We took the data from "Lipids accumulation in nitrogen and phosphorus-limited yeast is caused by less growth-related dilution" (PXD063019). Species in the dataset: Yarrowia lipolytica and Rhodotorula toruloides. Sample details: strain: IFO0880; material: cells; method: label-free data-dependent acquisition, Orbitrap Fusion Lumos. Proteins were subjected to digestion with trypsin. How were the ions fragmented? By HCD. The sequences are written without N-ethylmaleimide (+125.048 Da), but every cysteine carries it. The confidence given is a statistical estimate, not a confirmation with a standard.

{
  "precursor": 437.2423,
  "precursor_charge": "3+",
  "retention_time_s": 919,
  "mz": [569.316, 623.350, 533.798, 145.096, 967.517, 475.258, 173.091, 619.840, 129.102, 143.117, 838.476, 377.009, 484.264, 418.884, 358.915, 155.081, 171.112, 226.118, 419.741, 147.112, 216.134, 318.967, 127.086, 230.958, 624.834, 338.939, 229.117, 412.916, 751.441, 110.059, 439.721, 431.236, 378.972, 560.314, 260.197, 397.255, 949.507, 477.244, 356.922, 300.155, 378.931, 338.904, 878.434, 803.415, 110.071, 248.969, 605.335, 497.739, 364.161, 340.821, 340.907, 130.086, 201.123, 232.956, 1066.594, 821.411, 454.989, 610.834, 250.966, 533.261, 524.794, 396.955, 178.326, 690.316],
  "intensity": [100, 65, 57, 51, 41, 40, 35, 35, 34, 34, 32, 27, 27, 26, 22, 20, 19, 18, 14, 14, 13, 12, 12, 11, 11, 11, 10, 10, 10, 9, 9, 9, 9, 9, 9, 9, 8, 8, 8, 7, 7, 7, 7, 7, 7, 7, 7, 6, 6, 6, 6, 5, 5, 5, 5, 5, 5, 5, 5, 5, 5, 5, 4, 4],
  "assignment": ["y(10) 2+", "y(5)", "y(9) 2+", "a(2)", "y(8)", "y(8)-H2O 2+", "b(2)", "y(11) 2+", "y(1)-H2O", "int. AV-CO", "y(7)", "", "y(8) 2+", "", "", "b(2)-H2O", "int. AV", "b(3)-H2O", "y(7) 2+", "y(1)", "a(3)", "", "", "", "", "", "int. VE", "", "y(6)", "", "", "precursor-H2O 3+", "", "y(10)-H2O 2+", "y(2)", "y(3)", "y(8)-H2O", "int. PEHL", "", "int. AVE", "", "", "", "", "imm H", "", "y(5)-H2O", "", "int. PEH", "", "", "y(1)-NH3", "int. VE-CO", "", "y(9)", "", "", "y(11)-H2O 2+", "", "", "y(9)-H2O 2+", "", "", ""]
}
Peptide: ATAVESKPEHLK (prob. 50%) or ATAVESKPEHIK (prob. 50%)
Mass alone cannot separate the I and L versions.